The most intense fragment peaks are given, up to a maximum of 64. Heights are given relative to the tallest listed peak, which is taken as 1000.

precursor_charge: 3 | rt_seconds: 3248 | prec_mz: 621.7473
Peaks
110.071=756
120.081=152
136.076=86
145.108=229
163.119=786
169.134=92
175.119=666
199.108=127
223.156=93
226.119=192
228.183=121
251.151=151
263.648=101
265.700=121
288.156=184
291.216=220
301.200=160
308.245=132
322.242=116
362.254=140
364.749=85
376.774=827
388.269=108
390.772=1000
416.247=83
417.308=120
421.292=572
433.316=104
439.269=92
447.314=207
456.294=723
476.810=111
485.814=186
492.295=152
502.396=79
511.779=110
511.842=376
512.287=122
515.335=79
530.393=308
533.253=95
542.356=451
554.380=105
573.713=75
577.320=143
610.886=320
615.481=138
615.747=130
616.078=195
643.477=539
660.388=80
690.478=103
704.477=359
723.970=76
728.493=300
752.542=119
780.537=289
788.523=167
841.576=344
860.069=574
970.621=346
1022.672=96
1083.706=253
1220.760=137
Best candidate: [iTRAQ4plex]-K[iTRAQ4plex]LIHLEIK[iTRAQ4plex]PAIR (prob. 99%)
Modifications: an iTRAQ 4-plex tag on the N-terminus, an iTRAQ 4-plex tag on K1 and an iTRAQ 4-plex tag on K8 | Precursor mass error: +0.3 ppm | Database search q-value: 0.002 | Neutral mass: 1862.220 Da | Residues whose order the peaks leave open: P9-A10
Peak labels: {"390.772": "b4²⁺", "110.071": "immonium H", "456.294": "y4", "175.119": "y1", "421.292": "y6²⁺", "643.477": "b3", "542.356": "y8²⁺", "704.477": "b8²⁺", "970.621": "y7", "841.576": "y6", "610.886": "y9²⁺", "530.393": "b2", "728.493": "y5", "780.537": "b4", "1083.706": "y8", "145.108": "cleaved tag", "447.314": "b5²⁺", "616.078": "precursor-NH3³⁺", "485.814": "y7²⁺", "788.523": "b10²⁺", "251.151": "internal-IH", "615.481": "a3", "1220.760": "y9", "615.747": "precursor-H2O³⁺", "265.700": "b2²⁺", "417.308": "b1", "752.542": "a4", "322.242": "b3²⁺", "476.810": "y7-H2O²⁺", "554.380": "internal-IK[iTRAQ4plex]PA", "1022.672": "b6", "223.156": "internal-IH-CO", "439.269": "y4-NH3", "364.749": "y5²⁺", "515.335": "internal-EIK[iTRAQ4plex]", "502.396": "a2", "723.970": "y11²⁺"}

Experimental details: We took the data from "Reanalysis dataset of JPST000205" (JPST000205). Source organism: Homo sapiens. iTRAQ 4-plex labelled peptides from HCT116 clones, SCX fractionation, reversed-phase LC-MS/MS on LTQ Orbitrap Velos with HCD (and CID) fragmentation. Sample details: strain: HCT116; material: cells; health: colorectal cancer; itraq mix: metastatic clone (116, 117) vs non-metastatic parent clone (114, 115). The enzyme used for digestion was trypsin. The instrument used was LTQ Orbitrap Velos.